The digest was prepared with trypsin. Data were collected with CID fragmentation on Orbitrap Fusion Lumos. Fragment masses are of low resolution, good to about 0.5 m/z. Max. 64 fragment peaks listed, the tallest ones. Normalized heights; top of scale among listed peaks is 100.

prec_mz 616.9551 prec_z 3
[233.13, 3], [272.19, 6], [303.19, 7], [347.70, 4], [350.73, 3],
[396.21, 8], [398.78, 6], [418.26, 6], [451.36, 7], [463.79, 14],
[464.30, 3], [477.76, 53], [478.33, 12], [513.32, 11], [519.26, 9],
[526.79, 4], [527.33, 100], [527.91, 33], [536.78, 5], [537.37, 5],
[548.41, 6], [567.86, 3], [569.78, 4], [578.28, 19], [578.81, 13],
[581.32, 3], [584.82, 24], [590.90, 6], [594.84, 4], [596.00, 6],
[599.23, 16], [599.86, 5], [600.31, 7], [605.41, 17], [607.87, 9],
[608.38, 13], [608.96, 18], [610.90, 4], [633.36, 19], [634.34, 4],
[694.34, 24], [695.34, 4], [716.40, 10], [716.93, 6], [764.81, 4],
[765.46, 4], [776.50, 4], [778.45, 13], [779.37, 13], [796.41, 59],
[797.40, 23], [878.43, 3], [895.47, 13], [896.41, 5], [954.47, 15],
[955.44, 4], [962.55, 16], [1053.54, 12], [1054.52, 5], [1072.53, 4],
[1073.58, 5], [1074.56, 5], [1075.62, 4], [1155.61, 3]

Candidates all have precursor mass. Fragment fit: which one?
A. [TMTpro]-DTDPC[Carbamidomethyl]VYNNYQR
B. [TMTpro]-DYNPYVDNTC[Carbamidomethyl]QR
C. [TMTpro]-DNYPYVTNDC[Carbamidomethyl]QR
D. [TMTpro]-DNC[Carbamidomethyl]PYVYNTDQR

It's D: [TMTpro]-DNC[Carbamidomethyl]PYVYNTDQR.

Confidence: confident
Ion assignments:
303.19  y2
418.26  y3
519.26  y4
633.36  y5
796.41  y6
398.78  y6++
895.47  y7
1155.61  y9
578.28  y9++
694.34  b3
396.21  b4++
954.47  b5
477.76  b5++
1053.54  b6
527.33  b6++
608.96  b7++
716.40  b9++
779.37  y6-NH3
878.43  y7-NH3
599.86  b7-H2O++
634.34  y5 isotope
695.34  b3 isotope
797.40  y6 isotope
896.41  y7 isotope
955.44  b5 isotope
1054.52  b6 isotope